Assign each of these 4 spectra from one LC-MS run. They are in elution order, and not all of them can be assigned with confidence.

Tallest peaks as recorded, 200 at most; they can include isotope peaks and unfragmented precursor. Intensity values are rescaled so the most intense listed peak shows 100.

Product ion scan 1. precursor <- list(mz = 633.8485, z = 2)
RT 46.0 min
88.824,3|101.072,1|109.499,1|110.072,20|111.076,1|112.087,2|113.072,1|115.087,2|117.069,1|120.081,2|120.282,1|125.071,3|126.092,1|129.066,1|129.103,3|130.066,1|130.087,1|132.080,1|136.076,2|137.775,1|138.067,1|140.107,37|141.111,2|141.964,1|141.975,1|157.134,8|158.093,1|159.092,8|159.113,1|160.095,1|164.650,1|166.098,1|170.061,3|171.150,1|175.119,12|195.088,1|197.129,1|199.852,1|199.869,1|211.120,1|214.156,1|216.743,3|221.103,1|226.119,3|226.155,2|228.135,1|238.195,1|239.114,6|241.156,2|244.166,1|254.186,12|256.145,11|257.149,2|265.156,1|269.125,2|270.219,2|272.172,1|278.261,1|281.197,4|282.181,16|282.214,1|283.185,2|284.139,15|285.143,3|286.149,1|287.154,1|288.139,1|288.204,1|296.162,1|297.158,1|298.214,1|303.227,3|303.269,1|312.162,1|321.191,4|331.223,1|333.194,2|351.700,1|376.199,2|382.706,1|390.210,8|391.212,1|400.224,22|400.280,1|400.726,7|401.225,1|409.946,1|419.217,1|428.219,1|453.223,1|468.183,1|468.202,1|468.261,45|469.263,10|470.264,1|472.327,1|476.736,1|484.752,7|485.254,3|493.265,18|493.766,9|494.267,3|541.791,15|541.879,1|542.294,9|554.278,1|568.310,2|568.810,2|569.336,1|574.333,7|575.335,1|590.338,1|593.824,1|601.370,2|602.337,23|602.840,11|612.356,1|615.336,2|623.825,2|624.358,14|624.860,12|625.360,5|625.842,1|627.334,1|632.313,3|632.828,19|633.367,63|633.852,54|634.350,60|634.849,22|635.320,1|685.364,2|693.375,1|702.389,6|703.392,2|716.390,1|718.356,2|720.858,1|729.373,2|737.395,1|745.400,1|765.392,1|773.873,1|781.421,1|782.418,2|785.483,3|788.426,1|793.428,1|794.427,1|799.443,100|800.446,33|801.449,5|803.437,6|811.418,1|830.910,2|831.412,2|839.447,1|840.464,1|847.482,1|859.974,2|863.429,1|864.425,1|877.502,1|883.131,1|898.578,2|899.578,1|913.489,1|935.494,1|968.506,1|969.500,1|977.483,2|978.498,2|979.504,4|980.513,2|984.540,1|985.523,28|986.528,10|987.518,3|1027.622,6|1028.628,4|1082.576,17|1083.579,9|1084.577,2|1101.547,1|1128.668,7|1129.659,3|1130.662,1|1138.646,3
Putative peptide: K(+56.03)PWPQK(+56.03)GTGR
Match probability: 0.90
Annotation:
ion	m/z
y7	799.443
parent^2+ isotope	634.350
parent^2+	633.852
b3	468.261
y7 isotope	800.446
y8	985.523
parent^2+ 2nd isotope	634.849
y7^2+	400.224
y8^2+	493.265
y9	1082.576
b2	282.181
internal PW	284.139
y9^2+	541.791
y1	175.119
a2	254.186
internal PW-CO	256.145
y8 isotope	986.528
b3 isotope	469.263
y9^2+ isotope	542.294
y9 isotope	1083.579
y8^2+ isotope	493.766
Imm-W	159.092
y4	390.210
a1	157.134
y5	574.333
y8-NH3^2+	484.752
y7^2+ isotope	400.726
y6	702.389
y7 2nd isotope	801.449
y8-NH3^2+ isotope	485.254
internal PW isotope	285.143
y8^2+ 2nd isotope	494.267
internal PQ	226.119
y9 2nd isotope	1084.577
internal PQK(+56.03)GT	568.310
y6 isotope	703.392
b2 isotope	283.185
y7-NH3	782.418
Imm-R-NH3	112.087
y6-NH3	685.364
internal PW-CO isotope	257.149
y7^2+ 2nd isotope	401.225
y4 isotope	391.212
y5 isotope	575.335
y1-NH3	158.093
Imm-Q	101.072
y6^2+	351.700
b3 2nd isotope	470.264
b6	877.502
Imm-W isotope	160.095
b2-NH3	265.156
b5	693.375
internal PW 2nd isotope	286.149

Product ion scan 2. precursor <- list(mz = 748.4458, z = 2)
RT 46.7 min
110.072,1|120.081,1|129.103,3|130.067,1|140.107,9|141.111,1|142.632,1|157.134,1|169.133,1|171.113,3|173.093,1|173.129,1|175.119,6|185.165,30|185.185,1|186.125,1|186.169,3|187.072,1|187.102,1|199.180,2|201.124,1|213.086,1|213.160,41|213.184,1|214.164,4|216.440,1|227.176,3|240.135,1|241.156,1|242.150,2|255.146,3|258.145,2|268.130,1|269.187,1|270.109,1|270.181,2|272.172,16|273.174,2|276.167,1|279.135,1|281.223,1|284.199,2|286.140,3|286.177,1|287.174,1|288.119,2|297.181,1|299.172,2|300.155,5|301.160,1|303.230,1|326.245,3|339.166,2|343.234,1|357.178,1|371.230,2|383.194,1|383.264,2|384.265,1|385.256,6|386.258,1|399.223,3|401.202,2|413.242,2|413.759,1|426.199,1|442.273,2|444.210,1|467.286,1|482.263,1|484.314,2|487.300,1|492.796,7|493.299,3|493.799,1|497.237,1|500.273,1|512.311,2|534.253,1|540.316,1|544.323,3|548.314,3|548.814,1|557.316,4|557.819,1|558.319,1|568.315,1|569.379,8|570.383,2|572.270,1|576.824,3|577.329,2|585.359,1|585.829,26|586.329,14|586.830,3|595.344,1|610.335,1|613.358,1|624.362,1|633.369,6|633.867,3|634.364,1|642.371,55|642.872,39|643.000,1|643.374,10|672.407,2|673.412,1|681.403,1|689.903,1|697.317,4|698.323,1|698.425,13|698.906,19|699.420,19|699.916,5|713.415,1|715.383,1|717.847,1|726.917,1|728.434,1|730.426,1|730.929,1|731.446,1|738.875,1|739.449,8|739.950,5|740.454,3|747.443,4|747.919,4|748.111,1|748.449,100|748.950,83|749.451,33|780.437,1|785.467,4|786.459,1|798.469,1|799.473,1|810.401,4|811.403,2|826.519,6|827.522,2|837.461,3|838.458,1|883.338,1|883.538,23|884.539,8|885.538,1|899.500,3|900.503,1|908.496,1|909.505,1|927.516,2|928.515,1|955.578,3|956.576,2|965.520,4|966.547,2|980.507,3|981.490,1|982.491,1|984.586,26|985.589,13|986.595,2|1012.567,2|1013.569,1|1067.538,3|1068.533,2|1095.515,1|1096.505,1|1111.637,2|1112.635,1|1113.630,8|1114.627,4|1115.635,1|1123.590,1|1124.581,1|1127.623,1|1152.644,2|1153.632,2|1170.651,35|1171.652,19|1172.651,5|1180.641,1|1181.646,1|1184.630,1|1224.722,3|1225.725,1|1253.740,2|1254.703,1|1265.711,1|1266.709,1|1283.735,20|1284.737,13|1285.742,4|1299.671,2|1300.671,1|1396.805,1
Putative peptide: VLLGETGKEK(+56.03)LPR
Match probability: 0.90
Annotation:
ion	m/z
parent^2+	748.449
parent^2+ isotope	748.950
y11^2+	642.371
b2	213.160
y11^2+ isotope	642.872
y10	1170.651
parent^2+ 2nd isotope	749.451
a2	185.165
y10^2+	585.829
y8	984.586
y7	883.538
y11	1283.735
y10 isotope	1171.652
y12^2+	698.906
y2	272.172
y10^2+ isotope	586.329
y11 isotope	1284.737
y8 isotope	985.589
y5	698.425
y11^2+ 2nd isotope	643.374
parent-H2O^2+	739.449
y4	569.379
y7 isotope	884.539
y9	1113.630
y8^2+	492.796
y1	175.119
y3	385.256
y11-H2O^2+	633.369
y6	826.519
parent-H2O^2+ isotope	739.950
internal LGE	300.155
y10 2nd isotope	1172.651
y11 2nd isotope	1285.742
y9^2+	557.316
b2 isotope	214.164
y9 isotope	1114.627
y8^2+ isotope	493.299
y10^2+ 2nd isotope	586.830
y2-NH3	255.146
b3	326.245
y11-H2O^2+ isotope	633.867
y10-H2O^2+	576.824
a2 isotope	186.169
b11	1224.722
parent-H2O^2+ 2nd isotope	740.454
y9-H2O^2+	548.314
internal LG	171.113
internal LL	227.176
b4	383.264
y4 isotope	570.383
internal LL-CO	199.180
a5	484.314
y8 2nd isotope	986.595
internal GET	288.119
y10-H2O^2+ isotope	577.329
y6 isotope	827.522
internal KE	258.145
y10-H2O	1152.644
y2 isotope	273.174
b10	1111.637
y10-NH3	1153.632
internal LLG	284.199
internal LGET	401.202
internal LLGE	413.242
b5	512.311
b9	927.516
y7^2+	442.273
b11 isotope	1225.725
y9^2+ isotope	557.819
y7 2nd isotope	885.538
internal GK	186.125
y11-H2O^2+ 2nd isotope	634.364
y12-H2O^2+	689.903
internal KE-H2O	240.135
internal GE	187.072
y9-H2O^2+ isotope	548.814
internal TGK	287.174
b6	613.358
b9-H2O	909.505
b10 isotope	1112.635
b8	798.469
internal GET-H2O	270.109
b6-H2O	595.344
b9 isotope	928.515
a6	585.359
y11-NH3	1266.709
y6^2+	413.759
y9 2nd isotope	1115.635
y9^2+ 2nd isotope	558.319
b8 isotope	799.473
y3 isotope	386.258
b4 isotope	384.265
y8^2+ 2nd isotope	493.799
internal LGE isotope	301.160

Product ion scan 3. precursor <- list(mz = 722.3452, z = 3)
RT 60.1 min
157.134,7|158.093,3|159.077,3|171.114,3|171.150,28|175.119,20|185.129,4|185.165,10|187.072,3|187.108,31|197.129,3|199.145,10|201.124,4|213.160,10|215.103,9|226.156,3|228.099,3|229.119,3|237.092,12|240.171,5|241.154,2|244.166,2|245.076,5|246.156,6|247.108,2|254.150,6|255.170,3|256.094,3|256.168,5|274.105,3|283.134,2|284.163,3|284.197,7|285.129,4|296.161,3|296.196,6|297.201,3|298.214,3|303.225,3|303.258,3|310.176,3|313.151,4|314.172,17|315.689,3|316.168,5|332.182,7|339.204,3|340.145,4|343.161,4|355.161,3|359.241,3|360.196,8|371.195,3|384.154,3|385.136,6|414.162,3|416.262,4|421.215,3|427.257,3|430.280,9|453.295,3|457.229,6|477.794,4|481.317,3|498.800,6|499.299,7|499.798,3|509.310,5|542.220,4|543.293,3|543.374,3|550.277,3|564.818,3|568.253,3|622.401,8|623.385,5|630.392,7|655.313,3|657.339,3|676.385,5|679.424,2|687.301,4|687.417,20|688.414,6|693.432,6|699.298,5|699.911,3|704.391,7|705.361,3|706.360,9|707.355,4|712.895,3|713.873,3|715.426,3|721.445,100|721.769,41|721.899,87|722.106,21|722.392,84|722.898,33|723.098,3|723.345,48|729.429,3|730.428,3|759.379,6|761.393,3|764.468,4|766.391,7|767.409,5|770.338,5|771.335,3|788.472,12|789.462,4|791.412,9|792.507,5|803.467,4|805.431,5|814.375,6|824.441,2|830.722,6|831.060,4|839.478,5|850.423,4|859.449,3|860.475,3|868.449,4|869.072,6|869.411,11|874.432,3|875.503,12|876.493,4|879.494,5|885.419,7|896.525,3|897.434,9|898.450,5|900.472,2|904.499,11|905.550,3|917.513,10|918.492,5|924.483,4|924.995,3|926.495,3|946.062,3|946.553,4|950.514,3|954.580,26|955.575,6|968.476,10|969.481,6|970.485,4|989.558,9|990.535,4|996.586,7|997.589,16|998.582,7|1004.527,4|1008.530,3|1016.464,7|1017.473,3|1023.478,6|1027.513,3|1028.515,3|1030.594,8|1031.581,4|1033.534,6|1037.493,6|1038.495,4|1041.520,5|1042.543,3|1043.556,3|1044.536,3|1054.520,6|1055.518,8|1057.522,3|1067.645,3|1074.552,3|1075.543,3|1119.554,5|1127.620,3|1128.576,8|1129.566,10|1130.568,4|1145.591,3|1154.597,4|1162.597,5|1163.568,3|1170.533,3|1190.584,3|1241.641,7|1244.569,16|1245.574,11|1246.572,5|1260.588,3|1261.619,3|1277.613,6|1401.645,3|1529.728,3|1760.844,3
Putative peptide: DVQGTDASLDEELDRVK(+56.03)MS as its M+1 isotope
Match probability: 0.40
Annotation:
ion	m/z
a2	187.108
y2	237.092
y7	904.499
y6	791.412
b2	215.103
y8	1033.534
y10	1277.613
y9	1162.597
y5	676.385
b3	343.161
b7	687.301
y3	421.215
y10-NH3	1260.588

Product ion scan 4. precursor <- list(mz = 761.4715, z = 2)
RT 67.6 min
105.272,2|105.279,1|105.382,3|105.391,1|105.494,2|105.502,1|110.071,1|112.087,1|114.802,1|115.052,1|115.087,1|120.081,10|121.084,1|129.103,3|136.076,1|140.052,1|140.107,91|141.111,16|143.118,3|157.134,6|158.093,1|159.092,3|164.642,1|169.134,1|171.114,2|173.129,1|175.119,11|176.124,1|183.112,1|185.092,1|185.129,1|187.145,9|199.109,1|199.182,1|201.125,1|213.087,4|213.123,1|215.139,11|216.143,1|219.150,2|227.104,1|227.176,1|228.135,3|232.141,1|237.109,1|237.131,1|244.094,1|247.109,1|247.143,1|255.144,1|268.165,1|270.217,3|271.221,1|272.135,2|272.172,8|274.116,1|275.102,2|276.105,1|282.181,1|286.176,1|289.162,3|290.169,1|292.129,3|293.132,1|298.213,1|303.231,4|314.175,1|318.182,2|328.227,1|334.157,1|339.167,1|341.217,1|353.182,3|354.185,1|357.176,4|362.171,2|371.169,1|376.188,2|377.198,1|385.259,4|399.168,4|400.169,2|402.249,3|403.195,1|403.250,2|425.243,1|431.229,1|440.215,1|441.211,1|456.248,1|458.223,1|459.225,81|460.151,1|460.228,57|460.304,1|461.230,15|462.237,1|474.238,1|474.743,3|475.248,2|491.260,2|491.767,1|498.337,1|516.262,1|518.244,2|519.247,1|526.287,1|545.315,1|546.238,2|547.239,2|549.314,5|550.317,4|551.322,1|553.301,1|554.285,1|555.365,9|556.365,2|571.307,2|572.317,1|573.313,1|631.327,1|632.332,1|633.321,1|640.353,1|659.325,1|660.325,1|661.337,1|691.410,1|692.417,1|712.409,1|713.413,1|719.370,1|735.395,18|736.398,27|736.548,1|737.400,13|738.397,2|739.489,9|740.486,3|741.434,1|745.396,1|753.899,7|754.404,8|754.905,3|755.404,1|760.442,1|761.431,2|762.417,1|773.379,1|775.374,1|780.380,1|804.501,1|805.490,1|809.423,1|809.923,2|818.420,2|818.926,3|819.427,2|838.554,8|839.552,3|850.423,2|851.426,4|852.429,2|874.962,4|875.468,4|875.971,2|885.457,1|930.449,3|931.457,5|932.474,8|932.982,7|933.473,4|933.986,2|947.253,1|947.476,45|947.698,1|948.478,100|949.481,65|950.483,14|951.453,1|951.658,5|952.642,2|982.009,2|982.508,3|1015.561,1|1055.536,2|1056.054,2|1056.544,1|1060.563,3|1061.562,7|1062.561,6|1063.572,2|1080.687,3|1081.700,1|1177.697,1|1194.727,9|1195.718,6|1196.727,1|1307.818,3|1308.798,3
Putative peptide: TLINELVK(+56.03)GILPR
Match probability: 0.40
Annotation:
ion	m/z
b2	215.139
y1	175.119
a2	187.145
y5	555.365
y10	1194.727
y6	739.489
y2	272.172
y7	838.554
y8	951.658
y3	385.259
y11	1307.818
y6 isotope	740.486
y9	1080.687
y7 isotope	839.552
y5 isotope	556.365
b5	571.307
b5-NH3	554.285
y10-NH3	1177.697
b5-H2O	553.301
y1 isotope	176.124
b3	328.227
y2-NH3	255.144
b2 isotope	216.143
b4-NH3	425.243
y1-NH3	158.093
y4	498.337
Imm-R-NH3	112.087

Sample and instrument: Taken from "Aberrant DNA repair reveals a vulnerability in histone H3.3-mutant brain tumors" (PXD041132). Sample: Homo sapiens. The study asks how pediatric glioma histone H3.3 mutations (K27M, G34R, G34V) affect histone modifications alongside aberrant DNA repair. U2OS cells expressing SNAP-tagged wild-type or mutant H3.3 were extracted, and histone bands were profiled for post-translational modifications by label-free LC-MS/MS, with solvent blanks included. Recorded for this sample: strain: U2OS; material: cells (histone gel bands from total extract). Digested with trypsin. Tandem mass spectra were obtained on Q Exactive HF by means of HCD fragmentation.